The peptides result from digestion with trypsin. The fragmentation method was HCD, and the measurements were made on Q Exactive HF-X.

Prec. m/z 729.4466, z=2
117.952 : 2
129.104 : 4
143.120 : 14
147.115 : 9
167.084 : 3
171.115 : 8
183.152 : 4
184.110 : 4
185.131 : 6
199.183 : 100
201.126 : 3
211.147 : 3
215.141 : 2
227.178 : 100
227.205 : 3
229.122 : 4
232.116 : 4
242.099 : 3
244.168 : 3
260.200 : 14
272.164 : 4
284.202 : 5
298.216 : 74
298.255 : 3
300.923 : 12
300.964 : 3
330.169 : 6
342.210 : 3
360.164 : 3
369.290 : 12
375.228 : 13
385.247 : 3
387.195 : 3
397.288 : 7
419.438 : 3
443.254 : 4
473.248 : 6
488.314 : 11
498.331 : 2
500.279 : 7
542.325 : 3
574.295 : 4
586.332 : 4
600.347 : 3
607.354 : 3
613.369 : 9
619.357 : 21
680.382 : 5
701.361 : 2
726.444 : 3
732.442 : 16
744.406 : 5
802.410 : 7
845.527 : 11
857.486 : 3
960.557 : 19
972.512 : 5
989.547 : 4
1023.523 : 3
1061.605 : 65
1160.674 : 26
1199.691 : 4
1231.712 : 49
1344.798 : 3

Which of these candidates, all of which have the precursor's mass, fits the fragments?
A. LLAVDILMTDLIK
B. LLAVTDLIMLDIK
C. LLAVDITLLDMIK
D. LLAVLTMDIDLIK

Option B, LLAVTDLIMLDIK. b and y ions that find a matching peak: 10 for A, 17 for B, 12 for C and 11 for D.

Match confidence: 99%
Peaks accounted for: 129.104 -> y1-H2O; 143.120 -> int(AV-CO); 147.115 -> y1; 171.115 -> int(AV); 185.131 -> int(LA); 199.183 -> a2; 201.126 -> int(VT); 227.178 -> b2; 229.122 -> int(DL); 260.200 -> y2; 272.164 -> int(AVT); 284.202 -> int(LAV); 298.216 -> b3; 330.169 -> int(TDL); 342.210 -> int(DLI); 360.164 -> int(MLD); 369.290 -> a4; 375.228 -> y3; 385.247 -> int(LAVT); 387.195 -> int(AVTD); 397.288 -> b4; 443.254 -> int(TDLI); 473.248 -> int(DLIM); 488.314 -> y4; 498.331 -> b5; 607.354 -> y11-H2O^2+; 613.369 -> b6; 619.357 -> y5; 726.444 -> b7; 732.442 -> y6; 845.527 -> y7; 960.557 -> y8; 1061.605 -> y9; 1160.674 -> y10; 1231.712 -> y11; 1344.798 -> y12